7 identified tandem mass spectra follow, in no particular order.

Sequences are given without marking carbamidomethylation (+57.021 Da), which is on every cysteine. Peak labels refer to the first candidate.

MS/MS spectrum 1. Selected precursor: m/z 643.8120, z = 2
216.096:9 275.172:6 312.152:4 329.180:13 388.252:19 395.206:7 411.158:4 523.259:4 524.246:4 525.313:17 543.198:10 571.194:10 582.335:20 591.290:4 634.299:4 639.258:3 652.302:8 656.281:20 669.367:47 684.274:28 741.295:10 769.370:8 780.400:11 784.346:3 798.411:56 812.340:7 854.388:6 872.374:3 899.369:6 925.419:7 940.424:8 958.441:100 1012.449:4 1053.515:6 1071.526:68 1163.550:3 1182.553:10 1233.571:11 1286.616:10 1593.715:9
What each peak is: 275.172 is y3 +GAK | 388.252 is y4 +L | 525.313 is y5 +H | 582.335 is y6 +G | 669.367 is y7 +S | 798.411 is y8 +E | 958.441 is y9 +C | 1071.526 is y10 +L | 216.096 is b2 +SQ | 329.180 is b3 +L | 899.369 is b8 | 1012.449 is b9 +L | 780.400 is y8-H2O | 940.424 is y9-H2O | 1053.515 is y10-H2O | 1182.553 is y11-NH3 | 591.290 is y11-H2O++ | 312.152 is b3-NH3 | 1286.616 is prec | 395.206 is int(SGHL) | 411.158 is int(ESGH)
Proposed sequence: SQLCESGHLGAK
Chance of being right: 99%
Modifications: only the fixed ones | Precursor mass error: +0.7 ppm | Protein's organism: Mus musculus | Observed mass: 1285.609 Da | Order taken from the database: S1-Q2, G10-K12

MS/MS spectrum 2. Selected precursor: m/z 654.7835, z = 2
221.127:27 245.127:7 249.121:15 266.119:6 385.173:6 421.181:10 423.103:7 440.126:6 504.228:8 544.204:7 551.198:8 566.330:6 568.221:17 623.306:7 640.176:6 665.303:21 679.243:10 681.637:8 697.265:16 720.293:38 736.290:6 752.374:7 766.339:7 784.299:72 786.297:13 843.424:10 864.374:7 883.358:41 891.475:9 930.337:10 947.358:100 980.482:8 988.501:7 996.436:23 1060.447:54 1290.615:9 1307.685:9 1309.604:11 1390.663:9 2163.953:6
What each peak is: 421.181 is y3 +CNK | 568.221 is y4 +M[Oxidation] | 697.265 is y5 +E | 784.299 is y6 +S | 947.358 is y7 +Y | 1060.447 is y8 +L | 249.121 is b2 +TF | 551.198 is y4-NH3 | 679.243 is y5-H2O | 720.293 is y6-CH4SO | 883.358 is y7-CH4SO | 930.337 is y7-NH3 | 221.127 is a2
Proposed sequence: TFLYSEM[Oxidation]CNK
Chance of being right: 99%
Modifications: oxidation on M7 | Precursor mass error: -0.1 ppm | Protein's organism: Mus musculus | Observed mass: 1307.552 Da | Order taken from the database: T1-F2, C8-K10

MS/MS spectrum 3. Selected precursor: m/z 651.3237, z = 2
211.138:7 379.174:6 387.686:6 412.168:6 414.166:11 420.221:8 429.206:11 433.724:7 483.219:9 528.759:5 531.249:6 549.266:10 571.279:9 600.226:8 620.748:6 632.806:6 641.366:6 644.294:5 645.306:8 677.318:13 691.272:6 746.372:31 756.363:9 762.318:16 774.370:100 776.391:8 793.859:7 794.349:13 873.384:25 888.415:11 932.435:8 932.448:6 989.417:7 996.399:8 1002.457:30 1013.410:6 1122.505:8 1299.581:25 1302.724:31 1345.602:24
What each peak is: 420.221 is y4 | 549.266 is y5 +E | 677.318 is y6 +Q | 774.370 is y7 +P | 387.686 is y7++ | 888.415 is y8 +N | 1002.457 is y9 +N | 531.249 is y5-H2O | 756.363 is y7-H2O | 379.174 is y7-NH3++ | 429.206 is int(SINN)
Proposed sequence: VSINNPQETSGR
Chance of being right: 99%
Modifications: none | Precursor mass error: -3.3 ppm | Protein's organism: Mus musculus | Observed mass: 1300.633 Da | Order taken from the database: V1-I3, T9-R12

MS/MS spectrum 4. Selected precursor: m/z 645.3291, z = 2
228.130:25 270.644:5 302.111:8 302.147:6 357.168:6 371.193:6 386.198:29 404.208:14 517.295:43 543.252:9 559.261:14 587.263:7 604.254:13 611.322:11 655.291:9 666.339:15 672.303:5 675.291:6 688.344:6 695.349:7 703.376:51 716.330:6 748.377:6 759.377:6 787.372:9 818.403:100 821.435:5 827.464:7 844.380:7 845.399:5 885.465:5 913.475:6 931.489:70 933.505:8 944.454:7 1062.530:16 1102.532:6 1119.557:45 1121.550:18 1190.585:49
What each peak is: 404.208 is y3 +QEK | 517.295 is y4 +L | 703.376 is y5 +W | 818.403 is y6 +D | 931.489 is y7 +L | 1062.530 is y8 +M | 1119.557 is y9 +G | 1190.585 is y10 +A | 228.130 is b3 +VAG | 386.198 is y3-H2O | 913.475 is y7-H2O | 1102.532 is y9-NH3 | 302.111 is int(DW) | 371.193 is int(LQE) | 543.252 is int(DWLQ)
Proposed sequence: VAGMLDWLQEK
Chance of being right: 99%
Modifications: none | Precursor mass error: -3.8 ppm | Protein's organism: Mus musculus | Observed mass: 1288.644 Da | Order taken from the database: Q9-K11

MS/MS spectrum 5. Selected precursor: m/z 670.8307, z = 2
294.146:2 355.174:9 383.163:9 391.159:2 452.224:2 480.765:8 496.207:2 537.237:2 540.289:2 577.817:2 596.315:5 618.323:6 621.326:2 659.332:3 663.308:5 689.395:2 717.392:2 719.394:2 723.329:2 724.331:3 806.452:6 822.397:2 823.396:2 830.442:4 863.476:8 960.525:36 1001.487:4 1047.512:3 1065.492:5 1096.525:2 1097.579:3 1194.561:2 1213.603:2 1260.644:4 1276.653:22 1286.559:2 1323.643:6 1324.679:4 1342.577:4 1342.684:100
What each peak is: 294.146 is y2 +M[Oxidation]K | 496.207 is y4 +SD | 723.329 is y6 +VQ | 822.397 is y7 +V | 1065.492 is y10 +GDA | 618.323 is b6 | 717.392 is b7 +V | 1047.512 is b10 +QSD | 1194.561 is b11 +M[Oxidation] | 391.159 is y3-H2O | 659.332 is y6-CH4SO | 1001.487 is y10-CH4SO | 689.395 is a7
Proposed sequence: KFGDAVVQSDM[Oxidation]K
Chance of being right: 90%
Modifications: oxidation on M11 | Precursor mass error: +2.0 ppm | Observed mass: 1339.647 Da | Order taken from the database: K1-F2, G3-A5, S9-D10

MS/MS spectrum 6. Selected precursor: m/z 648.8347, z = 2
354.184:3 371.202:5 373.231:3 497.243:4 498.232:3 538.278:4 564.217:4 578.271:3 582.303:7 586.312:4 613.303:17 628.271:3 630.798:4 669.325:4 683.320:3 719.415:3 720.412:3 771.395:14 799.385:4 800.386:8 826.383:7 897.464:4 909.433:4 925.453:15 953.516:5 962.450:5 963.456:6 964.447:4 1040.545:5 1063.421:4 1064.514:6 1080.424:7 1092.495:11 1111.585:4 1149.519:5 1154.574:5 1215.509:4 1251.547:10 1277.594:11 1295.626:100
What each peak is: 719.415 is y6 | 953.516 is y8 +PH | 1040.545 is y9 +S | 1111.585 is y10 +A | 578.271 is b6 | 826.383 is b8 +FT | 925.453 is b9 +V
Proposed sequence: GQASPHFTVPQK
Chance of being right: 90%
Modifications: none | Precursor mass error: -5.7 ppm | Protein's organism: Mus musculus | Observed mass: 1295.655 Da | Order taken from the database: G1-Q2, P5-H6, F7-T8, P10-K12

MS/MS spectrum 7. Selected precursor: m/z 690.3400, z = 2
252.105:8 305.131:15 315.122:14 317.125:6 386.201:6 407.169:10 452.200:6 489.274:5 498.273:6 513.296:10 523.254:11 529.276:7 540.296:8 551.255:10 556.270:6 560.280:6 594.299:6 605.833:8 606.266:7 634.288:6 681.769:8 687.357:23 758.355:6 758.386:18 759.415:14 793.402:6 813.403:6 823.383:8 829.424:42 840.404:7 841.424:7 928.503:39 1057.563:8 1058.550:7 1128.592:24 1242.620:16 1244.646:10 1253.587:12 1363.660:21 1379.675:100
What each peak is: 540.296 is y4 | 687.357 is y5 +F | 758.386 is y6 +A | 829.424 is y7 +A | 928.503 is y8 +V | 1057.563 is y9 +E | 529.276 is y9++ | 1128.592 is y10 +A | 1242.620 is y11 +N | 252.105 is b2 +HN | 551.255 is b5 +AEV | 840.404 is b8 +AAF | 386.201 is y3-NH3 | 523.254 is y4-NH3 | 556.270 is y10-NH3++ | 305.131 is b3-H2O | 823.383 is b8-NH3 | 1379.675 is prec
Proposed sequence: HNAEVAAFHLDR
Chance of being right: 99%
Modifications: none | Precursor mass error: -6.3 ppm | Protein's organism: Mus musculus | Observed mass: 1378.665 Da | Order taken from the database: H9-R12

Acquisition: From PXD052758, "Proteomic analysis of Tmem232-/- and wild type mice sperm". The biological material was derived from Mus musculus. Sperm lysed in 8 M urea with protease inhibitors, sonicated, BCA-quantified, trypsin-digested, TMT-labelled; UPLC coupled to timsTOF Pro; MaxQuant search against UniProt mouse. Enzyme: trypsin. The instrument used was timsTOF Pro. Where isotope peaks gave a fragment's charge, it was converted to its singly charged m/z.